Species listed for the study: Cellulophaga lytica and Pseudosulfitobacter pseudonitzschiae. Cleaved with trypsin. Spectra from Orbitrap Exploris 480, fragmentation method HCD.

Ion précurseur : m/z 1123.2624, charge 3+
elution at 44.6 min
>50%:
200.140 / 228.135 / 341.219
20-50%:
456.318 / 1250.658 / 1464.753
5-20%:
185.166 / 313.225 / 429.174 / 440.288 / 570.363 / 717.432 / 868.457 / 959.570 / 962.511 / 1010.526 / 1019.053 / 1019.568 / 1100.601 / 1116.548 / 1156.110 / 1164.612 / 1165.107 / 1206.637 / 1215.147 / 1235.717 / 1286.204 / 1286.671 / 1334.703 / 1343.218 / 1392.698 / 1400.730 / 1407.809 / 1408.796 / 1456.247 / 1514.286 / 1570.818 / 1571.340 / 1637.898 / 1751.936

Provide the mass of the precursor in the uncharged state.
With 1.00728 as the proton mass, (m/z − 1.00728) × 3 = 3366.765 Da.

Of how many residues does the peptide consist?
31 residues.

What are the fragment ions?
456.318 = y4; 570.363 = y5; 717.432 = y6; 959.570 = y8; 1235.717 = y10; 1407.809 = y12; 1637.898 = y14; 1751.936 = y15; 962.511 = y17^2+; 1019.053 = y18^2+; 1100.601 = y19^2+; 1164.612 = y20^2+; 1215.147 = y21^2+; 1250.658 = y22^2+; 1343.218 = y24^2+; 1400.730 = y25^2+; 1464.753 = y27^2+; 1514.286 = y28^2+; 1570.818 = y29^2+; 228.135 = b2; 341.219 = b3; 440.288 = b4; 868.457 = b9; 1156.110 = y20-NH3^2+; 1206.637 = y21-NH3^2+; 1334.703 = y24-NH3^2+; 1456.247 = y27-NH3^2+; 200.140 = a2; 313.225 = a3; 1165.107 = y20^2+ isotope

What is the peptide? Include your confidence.
NILVGADNAATQYLTANTETALYNKFNPVIK
Reliability: 0.99

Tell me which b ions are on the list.
b2, b3, b4 and b9.

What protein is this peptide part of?
DUF4197 domain-containing protein (Celly_0384, F0RI93, Cellulophaga lytica), residues 129 to 159.